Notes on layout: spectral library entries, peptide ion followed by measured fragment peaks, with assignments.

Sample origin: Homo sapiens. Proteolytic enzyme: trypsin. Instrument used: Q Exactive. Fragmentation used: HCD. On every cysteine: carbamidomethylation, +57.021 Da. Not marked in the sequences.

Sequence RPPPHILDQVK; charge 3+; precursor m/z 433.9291
101.073 14 imm(Q)
102.056 15
110.073 56 imm(H)
116.018 7
120.082 92
120.102 6
127.088 13
129.069 8
129.104 53 y1-H2O+
130.068 7
130.087 30 y1-NH3+
133.044 24
136.078 11
141.068 7
141.104 7
142.088 11
147.115 39 y1+
159.094 12
162.115 18
166.063 8
169.100 10
175.120 17
176.113 16 b3++
187.110 100
187.148 7
200.144 7
201.127 8
215.105 6
218.154 11
219.153 7
223.160 6
239.118 8
251.154 13
254.164 14 b2+
277.169 6
279.171 14
293.170 21 b5++
349.712 9 b6++
416.269 6
418.272 8
440.248 10
448.258 12
463.769 15 b8++
464.277 7
470.750 7
472.281 10
479.282 6
489.278 9
496.940 22
497.282 16
501.239 6
527.800 6 b9++
528.809 6
551.258 6
553.329 13
555.328 7
567.308 6
585.336 19 b5+
593.281 6
602.350 13
615.326 7
715.442 14 y6+
778.345 6
879.474 6
How sure: confident

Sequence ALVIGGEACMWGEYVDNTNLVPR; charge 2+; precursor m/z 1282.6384
185.130 27 b2+
185.164 15
204.090 22
213.161 31
272.176 79 y2+
284.199 40 b3+
285.197 30
299.180 14
300.980 11
344.205 15
360.164 11
366.154 10
371.243 22 y3+
471.262 12
476.241 11
602.290 13
609.295 12
640.365 13 b7+
756.346 15
757.364 26
775.325 15
813.450 22 y7+
814.428 12
912.468 15
928.460 36
950.420 18
1015.505 17
1027.540 20 y9+
1101.516 18
1190.595 35 y10+
1191.574 19
1329.647 27
1330.630 23
1376.692 100 y12+
1377.733 48
1512.692 27
1513.678 42
1514.693 48
1515.715 51
1562.748 76 y13+
1591.708 25
1693.778 40 y14+
1694.820 26
1849.871 21
1853.822 36 y15+
1924.844 28 y16+
2167.773 25
2169.045 24
How sure: confident

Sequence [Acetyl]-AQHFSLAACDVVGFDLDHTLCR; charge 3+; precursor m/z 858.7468
201.127 9
276.069 25
284.129 11
288.208 10
347.111 15
375.140 12
379.174 32 b3+
448.235 10 y3+
458.230 11
488.321 12
515.250 9 y8++
526.242 23 b4+
549.285 15 y4+
557.300 26
613.285 20 b5+
617.307 23
617.796 9
618.276 12
638.361 10
656.373 27
666.822 13 y11++
686.347 38 y5+
708.352 13 b6-H2O+
718.422 31
726.362 17 b6+
755.435 27
797.404 39 b7+
798.385 18
801.387 23 y6+
846.477 53
847.445 9
854.479 9
868.435 34 b8+
914.461 22 y7+
924.943 9 y16++
925.428 9
945.555 36
988.509 10
1017.563 10
1024.983 17 y18++
1025.405 18
1029.486 31 y8+
1030.502 18
1098.525 13 y19++
1099.012 9
1105.583 94
1106.552 17
1129.551 9
1143.505 56 b10+
1176.546 25 y9+
1204.620 11
1233.587 100 y10+
1234.572 51
1235.557 15
1242.595 23
1243.579 13
1244.641 10
1245.691 11
1261.670 32
1262.633 9
1332.643 44 y11+
1341.634 10 b12+
1348.708 65
1349.669 12
How sure: confident

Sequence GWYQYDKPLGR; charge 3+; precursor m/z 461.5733
101.073 11 imm(Q)
102.056 7
110.072 13
120.082 22
129.104 57
130.067 11
130.088 14
132.082 71
136.077 100 imm(Y)
143.120 13
147.115 20
157.136 8
159.093 12 imm(W)
170.061 8
173.131 8
175.121 26 y1+
181.098 31
187.089 43
187.146 33
199.089 8
201.126 99
215.143 15
216.115 71 a2+
226.121 8
229.121 15
232.144 8 y2+
237.129 8
240.137 17
244.110 46 b2+
253.133 16
258.147 13
260.199 7
275.106 9
276.171 20
292.133 34
341.022 22
343.236 12
345.226 9 y3+
359.033 69
424.740 19 y7++
429.092 50
442.283 65 y4+
454.281 8
479.761 23 y8-H2O++
480.260 34 y8-NH3++
488.773 9 y8++
537.323 13
551.337 52
552.786 12
570.371 37 y5+
570.806 20
579.316 7
606.345 10
636.351 11
663.375 11
685.418 20 y6+
693.375 81
707.398 9
718.441 8
736.413 11
807.450 8
808.451 8
809.462 9
848.469 44 y7+
How sure: confident